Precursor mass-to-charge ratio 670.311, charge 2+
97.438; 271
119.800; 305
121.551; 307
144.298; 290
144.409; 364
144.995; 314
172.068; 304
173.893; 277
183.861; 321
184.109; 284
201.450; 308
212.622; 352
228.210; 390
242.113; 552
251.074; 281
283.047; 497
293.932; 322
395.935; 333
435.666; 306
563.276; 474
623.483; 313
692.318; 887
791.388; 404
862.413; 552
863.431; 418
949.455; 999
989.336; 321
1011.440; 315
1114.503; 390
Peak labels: 242.113 (b(3)-H2O), 563.276 (y(5)), 692.318 (y(6)), 791.388 (y(7)), 949.455 (y(9))
What it could be:
#1 ASTMSAVESATER | high
Molecular formula: C52H90N16O23S; Intensity explained: 29%; Backbone bonds with an ion: 4 of 12; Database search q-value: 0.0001; Protein: Pyrroline-5-carboxylate reductase (PYCR3, A0A671VRI8); Neutral mass: 1338.607 Da

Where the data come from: Source species: Sparus aurata. The sample: material: liver; trial: net handling; time: 45 days. Digestion: trypsin. Note that the instrument was Q Exactive.